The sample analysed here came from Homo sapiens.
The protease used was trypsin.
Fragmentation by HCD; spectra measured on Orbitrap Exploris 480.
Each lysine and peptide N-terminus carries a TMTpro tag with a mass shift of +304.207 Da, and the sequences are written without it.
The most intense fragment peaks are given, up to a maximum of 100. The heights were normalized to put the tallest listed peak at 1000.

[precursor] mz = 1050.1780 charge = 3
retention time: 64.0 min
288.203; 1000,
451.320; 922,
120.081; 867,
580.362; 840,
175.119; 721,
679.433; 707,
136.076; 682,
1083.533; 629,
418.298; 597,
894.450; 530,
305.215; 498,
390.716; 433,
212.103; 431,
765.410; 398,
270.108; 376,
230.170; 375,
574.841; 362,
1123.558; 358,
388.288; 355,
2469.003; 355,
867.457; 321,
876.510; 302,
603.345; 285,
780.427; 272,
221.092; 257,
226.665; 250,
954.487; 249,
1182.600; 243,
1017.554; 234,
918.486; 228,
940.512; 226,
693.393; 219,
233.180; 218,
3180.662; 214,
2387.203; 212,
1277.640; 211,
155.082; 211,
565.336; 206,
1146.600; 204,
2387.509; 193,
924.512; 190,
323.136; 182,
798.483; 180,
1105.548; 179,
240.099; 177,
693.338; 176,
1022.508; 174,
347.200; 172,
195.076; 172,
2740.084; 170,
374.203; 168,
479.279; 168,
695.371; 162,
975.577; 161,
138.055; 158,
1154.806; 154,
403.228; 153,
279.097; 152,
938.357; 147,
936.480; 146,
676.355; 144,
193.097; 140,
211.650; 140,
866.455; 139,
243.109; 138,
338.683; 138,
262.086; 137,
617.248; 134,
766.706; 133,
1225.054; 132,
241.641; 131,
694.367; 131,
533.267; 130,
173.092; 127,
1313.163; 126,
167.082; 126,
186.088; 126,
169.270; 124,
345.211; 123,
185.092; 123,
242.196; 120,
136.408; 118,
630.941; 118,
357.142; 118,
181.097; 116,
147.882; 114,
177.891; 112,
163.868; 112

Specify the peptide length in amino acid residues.
It has 28 residues.

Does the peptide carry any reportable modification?
No, none.

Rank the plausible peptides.
SSAGSAEQTAPGDSTGYMEVSLDSLDLR (confidence 90%)

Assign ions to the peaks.
Y immonium = 136.08, y1 = 175.12, int. PGD = 270.11, y2 = 288.20, intact tag = 305.22, int. PGDS = 357.14, y3 = 403.23, b2 = 479.28, y5 = 603.35, b5-H2O = 676.36, b5 = 694.37, b6 = 765.41, a7 = 866.46, b7 = 894.45, y8 = 918.49, y9 = 1017.55, b8 = 1022.51, b9-H2O = 1105.55, b9 = 1123.56, y10 = 1146.60, y11 = 1277.64